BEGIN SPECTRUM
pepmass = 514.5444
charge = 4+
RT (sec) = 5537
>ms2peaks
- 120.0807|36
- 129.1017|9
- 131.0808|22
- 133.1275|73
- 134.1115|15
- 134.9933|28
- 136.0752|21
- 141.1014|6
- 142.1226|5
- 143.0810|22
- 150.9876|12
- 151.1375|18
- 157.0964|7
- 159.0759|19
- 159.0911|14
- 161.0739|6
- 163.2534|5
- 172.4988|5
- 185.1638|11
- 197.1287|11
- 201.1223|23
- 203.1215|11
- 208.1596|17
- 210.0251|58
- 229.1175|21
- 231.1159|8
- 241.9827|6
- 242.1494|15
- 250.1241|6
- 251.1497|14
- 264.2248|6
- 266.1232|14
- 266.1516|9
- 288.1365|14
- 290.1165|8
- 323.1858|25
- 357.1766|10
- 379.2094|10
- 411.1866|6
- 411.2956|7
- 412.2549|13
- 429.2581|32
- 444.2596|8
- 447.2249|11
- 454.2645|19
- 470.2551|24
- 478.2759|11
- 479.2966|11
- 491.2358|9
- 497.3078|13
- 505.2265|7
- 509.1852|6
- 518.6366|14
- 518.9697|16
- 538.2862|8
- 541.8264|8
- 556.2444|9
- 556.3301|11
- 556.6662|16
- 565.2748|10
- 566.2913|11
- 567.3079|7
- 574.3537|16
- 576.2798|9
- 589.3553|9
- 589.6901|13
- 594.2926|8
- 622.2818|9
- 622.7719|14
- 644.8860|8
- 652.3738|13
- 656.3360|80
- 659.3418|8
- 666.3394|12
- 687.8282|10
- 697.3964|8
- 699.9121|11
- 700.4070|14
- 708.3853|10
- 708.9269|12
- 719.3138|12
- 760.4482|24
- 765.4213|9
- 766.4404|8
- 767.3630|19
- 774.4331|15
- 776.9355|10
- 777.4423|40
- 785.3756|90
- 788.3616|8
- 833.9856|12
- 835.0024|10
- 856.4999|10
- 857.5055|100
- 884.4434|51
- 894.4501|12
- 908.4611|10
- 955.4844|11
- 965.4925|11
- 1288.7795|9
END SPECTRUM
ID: TGMVIHQVEAK[Label:2H(4)]PSVYFIK[Label:2H(4)]
Match probability: 0.99
Competing matches: n/a
Molecular formula: C95H143[2H]8N23O25S
Calculated monoisotopic mass: 2054.1474 Da
Error: +0.5 ppm
Bond coverage: 12 of 17
Fragment annotation: 120.0807: imm F | 131.0808: a2 | 133.1275: y1-H2O | 134.1115: y1-NH3 | 136.0752: imm Y | 151.1375: y1 | 159.0759: b2 | 264.2248: y2 | 288.1365: int. GMV | 290.1165: b3 | 357.1766: int. QVE | 379.2094: int. IHQ | 411.2956: y3 | 429.2581: y7²⁺ | 447.2249: int. PSVY | 478.2759: int. VIHQ | 518.6366: y13³⁺ | 518.9697: y13³⁺ M+1 | 556.3301: y14³⁺ | 556.6662: y14³⁺ M+1 | 574.3537: y4 | 589.3553: y15³⁺ | 589.6901: y15³⁺ M+1 | 594.2926: int. PSVYF | 644.8860: y11²⁺ | 699.9121: y12-H2O²⁺ | 700.4070: y12-NH3²⁺ | 708.9269: y12²⁺ | 760.4482: y6 | 777.4423: y13²⁺ | 833.9856: y14²⁺ | 857.5055: y7 | 1288.7795: y11

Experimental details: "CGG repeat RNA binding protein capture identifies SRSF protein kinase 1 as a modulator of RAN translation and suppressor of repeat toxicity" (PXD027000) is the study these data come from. The sample was sourced from Homo sapiens. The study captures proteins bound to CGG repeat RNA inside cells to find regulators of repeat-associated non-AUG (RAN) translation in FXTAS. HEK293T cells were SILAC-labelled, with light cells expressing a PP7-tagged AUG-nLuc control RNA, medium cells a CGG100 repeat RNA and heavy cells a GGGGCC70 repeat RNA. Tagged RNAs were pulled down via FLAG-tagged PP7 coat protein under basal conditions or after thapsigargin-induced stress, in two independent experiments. The sample: strain: HEK293T; material: cells; extract: FLAG pull-down of PP7-tagged RNA. Protein digestion was performed with trypsin. Spectra were acquired by HCD fragmentation; the instrument was Orbitrap Fusion.